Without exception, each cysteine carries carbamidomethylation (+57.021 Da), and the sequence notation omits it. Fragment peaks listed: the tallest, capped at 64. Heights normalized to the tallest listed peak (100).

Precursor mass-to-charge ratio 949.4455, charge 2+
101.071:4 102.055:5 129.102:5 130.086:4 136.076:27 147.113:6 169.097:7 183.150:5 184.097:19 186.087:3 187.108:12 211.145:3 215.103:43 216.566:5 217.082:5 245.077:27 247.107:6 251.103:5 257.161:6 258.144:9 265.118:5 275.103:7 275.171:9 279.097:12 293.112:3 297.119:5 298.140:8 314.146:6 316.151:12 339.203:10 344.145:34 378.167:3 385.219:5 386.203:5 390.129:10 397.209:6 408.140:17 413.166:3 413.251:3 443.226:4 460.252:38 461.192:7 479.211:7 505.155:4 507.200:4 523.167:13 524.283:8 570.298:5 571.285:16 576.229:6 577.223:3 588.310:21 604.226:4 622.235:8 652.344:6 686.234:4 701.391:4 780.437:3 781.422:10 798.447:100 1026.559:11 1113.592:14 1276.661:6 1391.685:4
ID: VDEYDYSK[Succinyl]PIQGQQK
Certainty: 0.99
Mods: succinylation on K8
Precursor mass error: +1.2 ppm
Matched intensity: 85%
Cleavages seen: 12 of 14
Species: Mus musculus
Order not fixed by the main ion series: V1-D2, G12-Q13
Ion assignments: 101.071 = Imm-Q, 102.055 = Imm-E, 129.102 = y1-H2O, 130.086 = y1-NH3, 136.076 = Imm-Y, 147.113 = y1, 183.150 = internal PI-CO, 186.087 = internal QG, 187.108 = a2, 211.145 = internal PI, 215.103 = b2, 217.082 = internal DE-CO, 245.077 = internal DE, 251.103 = internal YS, 257.161 = y2-H2O, 258.144 = y2-NH3, 265.118 = internal EY-CO, 275.103 = internal EY-H2O, 275.171 = y2, 279.097 = internal YD, 293.112 = internal EY, 314.146 = internal QGQ, 316.151 = a3, 339.203 = internal PIQ, 344.145 = b3, 385.219 = y3-H2O, 386.203 = y3-NH3, 390.129 = internal DEY-H2O, 408.140 = internal DEY, 443.226 = y4-NH3, 460.252 = y4, 479.211 = internal YSK[Succinyl], 523.167 = internal DEYD, 524.283 = internal PIQGQ, 571.285 = y5-NH3, 588.310 = y5, 604.226 = b5-H2O, 622.235 = b5, 652.344 = internal PIQGQQ, 701.391 = y6, 781.422 = y7-NH3, 798.447 = y7, 1026.559 = y8, 1113.592 = y9, 1276.661 = y10, 1391.685 = y11

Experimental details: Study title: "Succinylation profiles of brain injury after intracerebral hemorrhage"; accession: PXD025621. Organism(s): Mus musculus. Sample details: strain: C57BL/6; material: brain tissue; treatment: sham (saline injection); time: 3 days after surgery; extract: succinyllysine-enriched peptides. Digested with trypsin. Tandem mass spectra were obtained on Q Exactive HF by means of HCD fragmentation.